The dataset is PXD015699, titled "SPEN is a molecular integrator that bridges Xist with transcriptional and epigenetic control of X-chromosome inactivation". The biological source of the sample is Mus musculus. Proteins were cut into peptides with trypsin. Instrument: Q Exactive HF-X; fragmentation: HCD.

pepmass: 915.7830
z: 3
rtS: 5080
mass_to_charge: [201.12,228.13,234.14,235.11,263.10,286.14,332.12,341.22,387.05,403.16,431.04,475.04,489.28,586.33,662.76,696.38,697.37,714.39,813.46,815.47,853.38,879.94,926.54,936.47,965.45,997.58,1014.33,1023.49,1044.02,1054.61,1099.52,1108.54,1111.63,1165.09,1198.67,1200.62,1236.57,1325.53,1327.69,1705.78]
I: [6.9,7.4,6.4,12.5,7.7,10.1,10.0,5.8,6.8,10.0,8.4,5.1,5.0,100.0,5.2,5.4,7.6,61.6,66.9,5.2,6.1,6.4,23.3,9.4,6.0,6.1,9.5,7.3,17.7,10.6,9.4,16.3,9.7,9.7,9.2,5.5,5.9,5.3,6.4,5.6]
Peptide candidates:
  VEGMVALVQLGPEWHGMLYSQADSK (prob. 0.90)
Mods: none; Elemental formula: C122H189N31O37S2; Monoisotopic mass: 2744.3302 Da; Matched intensity: 14%; Bond coverage: 7 of 24; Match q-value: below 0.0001
Ion assignments: 201.12 [a2], 234.14 [y2], 286.14 [b3], 853.38 [y15++], 965.45 [y17-NH3++], 1023.49 [y18++], 1099.52 [y10], 1165.09 [y21++], 1236.57 [y11], 1705.78 [y15]